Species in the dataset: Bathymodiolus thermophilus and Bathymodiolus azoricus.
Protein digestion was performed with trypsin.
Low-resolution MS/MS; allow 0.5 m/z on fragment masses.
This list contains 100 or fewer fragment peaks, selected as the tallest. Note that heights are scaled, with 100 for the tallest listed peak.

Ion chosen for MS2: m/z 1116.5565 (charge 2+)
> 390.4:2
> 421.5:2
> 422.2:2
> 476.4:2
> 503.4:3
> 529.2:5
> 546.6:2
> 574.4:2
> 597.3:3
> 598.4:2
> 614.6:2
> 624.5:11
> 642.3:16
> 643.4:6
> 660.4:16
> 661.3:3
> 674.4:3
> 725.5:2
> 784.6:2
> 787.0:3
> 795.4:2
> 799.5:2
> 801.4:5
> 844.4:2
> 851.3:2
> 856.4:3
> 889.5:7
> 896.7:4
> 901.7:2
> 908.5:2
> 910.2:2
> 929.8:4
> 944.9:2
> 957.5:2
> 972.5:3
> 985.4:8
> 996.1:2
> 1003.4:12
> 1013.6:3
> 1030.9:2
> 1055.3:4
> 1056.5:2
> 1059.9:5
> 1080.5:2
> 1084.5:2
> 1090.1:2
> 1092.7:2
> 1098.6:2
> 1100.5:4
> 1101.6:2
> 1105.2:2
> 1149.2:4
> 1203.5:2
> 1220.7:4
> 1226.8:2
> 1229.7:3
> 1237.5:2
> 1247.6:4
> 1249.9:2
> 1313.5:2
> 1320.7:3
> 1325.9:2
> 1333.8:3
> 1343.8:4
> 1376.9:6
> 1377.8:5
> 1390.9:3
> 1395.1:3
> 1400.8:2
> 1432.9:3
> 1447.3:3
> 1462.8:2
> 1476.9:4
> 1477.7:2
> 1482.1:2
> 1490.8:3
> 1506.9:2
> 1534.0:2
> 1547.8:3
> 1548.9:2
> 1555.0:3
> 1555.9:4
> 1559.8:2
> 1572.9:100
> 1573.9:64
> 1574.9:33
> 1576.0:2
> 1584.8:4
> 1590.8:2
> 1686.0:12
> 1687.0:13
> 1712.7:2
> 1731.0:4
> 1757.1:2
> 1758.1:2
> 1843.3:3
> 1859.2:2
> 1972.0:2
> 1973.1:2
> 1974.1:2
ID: SGETTAIPVEMLNDTGIIEGGK
P(correct): 0.99
Lower-ranked matches: none in contention
Formula: C94H158N24O36S
Precursor mass error: -0.3 ppm
Intensity explained: 61%
Cleavages seen: 9 of 21
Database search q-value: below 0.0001
Precursor neutral mass: 2231.098 Da
Peak assignments: 503.4 (y5), 529.2 (b6-H2O), 624.5 (y12²⁺), 642.3 (b7-H2O), 643.4 (b7-H2O+i), 660.4 (b7), 661.3 (b7+i), 787.0 (y15²⁺), 856.4 (b9), 889.5 (y9), 929.8 (y18²⁺), 957.5 (a10), 985.4 (b10), 1003.4 (y10), 1247.6 (y12), 1343.8 (b13), 1376.9 (y13), 1377.8 (y13+i), 1555.0 (y15-H2O), 1555.9 (y15-NH3), 1572.9 (y15), 1573.9 (y15+i), 1686.0 (y16), 1687.0 (y16+i), 1757.1 (y17), 1758.1 (y17+i)